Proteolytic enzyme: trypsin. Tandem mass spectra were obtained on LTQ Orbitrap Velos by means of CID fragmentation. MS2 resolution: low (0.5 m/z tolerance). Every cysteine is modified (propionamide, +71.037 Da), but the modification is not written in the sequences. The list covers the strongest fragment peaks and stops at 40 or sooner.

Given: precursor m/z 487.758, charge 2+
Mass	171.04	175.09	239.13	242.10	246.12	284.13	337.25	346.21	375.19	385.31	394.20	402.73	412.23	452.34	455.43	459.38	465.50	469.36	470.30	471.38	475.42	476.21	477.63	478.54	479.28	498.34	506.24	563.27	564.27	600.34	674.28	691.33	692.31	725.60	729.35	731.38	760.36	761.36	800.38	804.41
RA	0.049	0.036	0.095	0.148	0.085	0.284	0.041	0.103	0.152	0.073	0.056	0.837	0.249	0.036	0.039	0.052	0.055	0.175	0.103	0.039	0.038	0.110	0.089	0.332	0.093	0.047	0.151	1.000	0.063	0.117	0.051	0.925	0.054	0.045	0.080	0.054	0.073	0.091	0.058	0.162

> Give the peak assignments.
y1: 175.09
y2: 246.12
y3: 375.19
y4: 506.24
y5: 563.27
y6: 691.33
y6 2+: 346.21
y7: 804.41
y7 2+: 402.73
y8 2+: 459.38
b2: 171.04
b3: 284.13
b4: 412.23
b5: 469.36
b6: 600.34
b7: 729.35
b8: 800.38
y6-NH3: 674.28
b4-H2O: 394.20
b5-NH3: 452.34
precursor-H2O 2+: 478.54
y5 isotope: 564.27
y6 isotope: 692.31

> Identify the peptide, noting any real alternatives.
GLIQGMEAR (99%)

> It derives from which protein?
Elongation factor G (fusA, Q18CF4), residues 626 to 634.

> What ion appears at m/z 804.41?
What appears at m/z 804.41 is y7, namely the last 7 residues (IQGMEAR), charge 1+.